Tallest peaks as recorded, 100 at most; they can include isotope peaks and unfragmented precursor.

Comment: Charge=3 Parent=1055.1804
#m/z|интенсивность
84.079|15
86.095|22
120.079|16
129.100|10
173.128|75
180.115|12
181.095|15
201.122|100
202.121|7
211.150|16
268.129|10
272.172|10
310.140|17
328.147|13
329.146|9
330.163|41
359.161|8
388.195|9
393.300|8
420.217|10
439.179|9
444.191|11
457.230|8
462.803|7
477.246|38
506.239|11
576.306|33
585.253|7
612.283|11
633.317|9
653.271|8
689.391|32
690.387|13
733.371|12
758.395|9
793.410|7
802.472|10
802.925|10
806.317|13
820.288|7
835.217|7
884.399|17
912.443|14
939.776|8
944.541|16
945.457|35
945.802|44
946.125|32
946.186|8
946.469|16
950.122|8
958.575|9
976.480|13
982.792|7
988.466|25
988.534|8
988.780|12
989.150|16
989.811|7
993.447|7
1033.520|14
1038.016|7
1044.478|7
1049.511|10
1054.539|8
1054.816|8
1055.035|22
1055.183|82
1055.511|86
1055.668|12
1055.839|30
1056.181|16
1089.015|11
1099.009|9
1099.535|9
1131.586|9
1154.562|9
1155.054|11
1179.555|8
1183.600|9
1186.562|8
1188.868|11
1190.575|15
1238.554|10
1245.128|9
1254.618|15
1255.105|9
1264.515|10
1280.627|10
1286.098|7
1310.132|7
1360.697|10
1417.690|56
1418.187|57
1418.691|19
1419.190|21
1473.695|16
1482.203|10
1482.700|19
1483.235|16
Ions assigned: 420.217 y4, 477.246 y5, 576.306 y6, 689.391 y7, 802.472 y8, 1131.586 y11, 1154.562 y22++, 1417.690 y27++, 945.457 y27+++, 1482.203 y28++, 988.466 y28+++, 201.122 b2, 330.163 b3, 793.410 y15-NH3++, 1089.015 y21-H2O++, 1310.132 y25-NH3++, 1473.695 y28-NH3++, 1286.098 b24-NH3++, 173.128 a2, 1049.511 p-NH3+++, 310.140 internal EPT-H2O, 328.147 internal EPT, 329.146 internal EQA, 84.079 K-NH3 immonium, 86.095 L/I immonium, 1155.054 y22++ isotope, 1418.187 y27++ isotope, 1418.691 y27++ 2nd isotope, 1419.190 y27++ 3rd isotope, 1482.700 y28++ isotope
Hits:
- TVEPTEQALEDAGYGKDDIDDVILVGGSTR, highly likely, 90%
Formula: C134H215N35O53; Calculated mass: 3162.5204 Da; Mass error: -0.3 ppm; Explained intensity: 43%; Bonds covered: 9 of 29; Protein: Chaperone protein DnaK (dnaK, Q9HHB9); Organism: Haloferax mediterranei; Stretches of unproven order: T1-V2, P4-A8, L9-I19, D20-V22, G27-R30

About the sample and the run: The sample was obtained from Haloferax mediterranei ATCC 33500. Experimental condition: strain: R-4 (ATCC 33500); material: membrane fraction (detergent micelles); genotype: wild type; treatment: anaerobic with 50 mM nitrate (denitrifying); time: 6 days anaerobic incubation; medium: 20% salt water with 0.5% yeast extract; extract: Triton X-100 solubilised membrane proteins; method: reversed-phase peptide LC, positive ESI QTOF, Auto MS/MS. The sample was digested using trypsin. Fragmentation used: CID.